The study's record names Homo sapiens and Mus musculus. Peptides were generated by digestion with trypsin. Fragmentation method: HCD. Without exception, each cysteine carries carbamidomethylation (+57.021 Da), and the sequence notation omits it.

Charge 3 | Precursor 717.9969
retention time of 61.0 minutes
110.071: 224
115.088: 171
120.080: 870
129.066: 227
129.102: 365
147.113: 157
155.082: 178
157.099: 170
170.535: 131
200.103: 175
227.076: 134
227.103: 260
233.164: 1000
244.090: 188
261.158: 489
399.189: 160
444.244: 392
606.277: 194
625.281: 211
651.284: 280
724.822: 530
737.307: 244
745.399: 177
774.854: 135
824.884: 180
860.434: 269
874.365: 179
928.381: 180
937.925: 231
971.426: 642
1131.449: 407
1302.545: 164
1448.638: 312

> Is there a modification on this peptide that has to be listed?
No.

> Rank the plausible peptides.
1. FIQDSIFGLCPHMTEDNK (prob. 99%)

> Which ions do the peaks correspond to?
110.071 = imm H, 120.080 = imm F, 129.102 = y1-H2O, 147.113 = y1, 233.164 = a2, 261.158 = b2, 606.277 = y5, 651.284 = y11^2, 724.822 = y12^2, 737.307 = y6, 824.884 = y14^2, 874.365 = y7, 937.925 = b16-NH3^2, 971.426 = y8, 1131.449 = y9, 1448.638 = y12

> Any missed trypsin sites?
None present.

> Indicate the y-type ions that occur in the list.
y1, y5, y6, y7, y8, y9, y11, y12 and y14.

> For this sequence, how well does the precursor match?
The calculated m/z is 717.9994, so the error is -3.5 ppm.

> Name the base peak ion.
m/z 233.164 is a2: the first 2 residues (FI), charge 1+, minus CO.